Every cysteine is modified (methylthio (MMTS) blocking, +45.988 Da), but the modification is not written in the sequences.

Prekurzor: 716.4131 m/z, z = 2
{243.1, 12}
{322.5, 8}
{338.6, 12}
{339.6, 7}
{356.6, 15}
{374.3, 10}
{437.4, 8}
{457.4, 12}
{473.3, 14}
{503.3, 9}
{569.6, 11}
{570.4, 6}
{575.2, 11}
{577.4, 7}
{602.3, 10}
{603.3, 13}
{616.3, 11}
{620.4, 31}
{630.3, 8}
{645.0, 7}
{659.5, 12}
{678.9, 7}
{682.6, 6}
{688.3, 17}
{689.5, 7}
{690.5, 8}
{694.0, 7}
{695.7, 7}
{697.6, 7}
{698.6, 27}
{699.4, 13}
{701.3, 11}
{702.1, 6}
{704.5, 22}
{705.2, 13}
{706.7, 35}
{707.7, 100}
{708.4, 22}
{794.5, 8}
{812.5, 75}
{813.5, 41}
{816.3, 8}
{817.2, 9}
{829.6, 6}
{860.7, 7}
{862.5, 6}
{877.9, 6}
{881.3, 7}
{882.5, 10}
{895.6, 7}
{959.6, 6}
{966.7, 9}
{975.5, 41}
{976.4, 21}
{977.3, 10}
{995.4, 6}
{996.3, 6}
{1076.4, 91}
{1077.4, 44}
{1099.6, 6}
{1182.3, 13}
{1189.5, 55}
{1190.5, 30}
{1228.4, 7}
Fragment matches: {"503.3": "y5", "616.3": "y6", "812.5": "y8", "975.5": "y9", "1076.4": "y10", "1189.5": "y11", "659.5": "y12^2", "243.1": "b2", "457.4": "b4", "620.4": "b5", "816.3": "b7", "1099.6": "b10", "794.5": "y8-18", "602.3": "b5-18", "603.3": "b5-17", "707.7": "parent-18^2", "813.5": "y8 M+1", "976.4": "y9 M+1", "1077.4": "y10 M+1", "1190.5": "y11 M+1"}
Proposed peptides:
1) NKLTYPVLGIEGK	0.99
Mods: none | Formula: C66H110N16O19 | Monoisotopic mass: 1430.8133 Da | Error: -1.2 ppm | Explained intensity: 58% | Cleavages seen: 8 of 12 | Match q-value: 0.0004

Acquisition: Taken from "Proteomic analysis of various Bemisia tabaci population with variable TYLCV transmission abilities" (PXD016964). The origin of the sample is Bemisia tabaci. Sample details: material: whole adult insects; medium: cotton seedlings. Proteins were digested with trypsin. MS instrument: LTQ Orbitrap Velos. The fragment scans are low resolution (about ±0.5 m/z).